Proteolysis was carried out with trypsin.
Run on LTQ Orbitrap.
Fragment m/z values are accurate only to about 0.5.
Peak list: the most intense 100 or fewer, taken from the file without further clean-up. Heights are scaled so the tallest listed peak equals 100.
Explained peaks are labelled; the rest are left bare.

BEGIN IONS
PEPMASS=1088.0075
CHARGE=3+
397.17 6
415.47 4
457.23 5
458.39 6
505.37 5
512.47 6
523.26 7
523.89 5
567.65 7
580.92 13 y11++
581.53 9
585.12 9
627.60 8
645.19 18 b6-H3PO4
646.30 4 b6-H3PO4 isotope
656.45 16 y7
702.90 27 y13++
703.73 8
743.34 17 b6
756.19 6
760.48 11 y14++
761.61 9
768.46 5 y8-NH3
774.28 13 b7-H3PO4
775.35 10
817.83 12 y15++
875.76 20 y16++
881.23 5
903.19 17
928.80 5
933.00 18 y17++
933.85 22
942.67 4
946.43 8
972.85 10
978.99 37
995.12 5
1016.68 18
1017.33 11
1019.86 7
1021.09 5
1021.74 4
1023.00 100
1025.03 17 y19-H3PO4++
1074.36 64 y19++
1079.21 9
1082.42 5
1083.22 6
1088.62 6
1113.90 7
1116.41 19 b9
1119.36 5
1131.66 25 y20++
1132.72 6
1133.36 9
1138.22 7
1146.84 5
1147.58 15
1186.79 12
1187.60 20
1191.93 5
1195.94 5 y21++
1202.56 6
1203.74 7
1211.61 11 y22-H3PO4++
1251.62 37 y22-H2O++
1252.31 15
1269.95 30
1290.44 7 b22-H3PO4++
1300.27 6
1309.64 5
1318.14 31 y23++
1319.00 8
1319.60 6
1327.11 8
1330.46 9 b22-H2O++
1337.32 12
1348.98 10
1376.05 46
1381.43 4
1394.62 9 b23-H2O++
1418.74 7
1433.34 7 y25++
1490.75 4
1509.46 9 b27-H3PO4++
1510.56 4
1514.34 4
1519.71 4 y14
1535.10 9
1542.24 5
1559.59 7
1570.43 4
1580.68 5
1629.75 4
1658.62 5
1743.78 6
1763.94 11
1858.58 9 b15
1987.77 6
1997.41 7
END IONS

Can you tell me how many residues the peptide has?
28 residues long.

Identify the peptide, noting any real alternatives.
1) DDS[Phospho]DDDEEDS[Phospho]DDDDDDEDMEEAKPAAAK (prob. 99%)

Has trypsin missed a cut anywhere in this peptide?
Zero missed sites.

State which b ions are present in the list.
b6, b9 and b15.

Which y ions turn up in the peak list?
y7, y11, y13, y14, y15, y16, y17, y19, y20, y21, y23 and y25.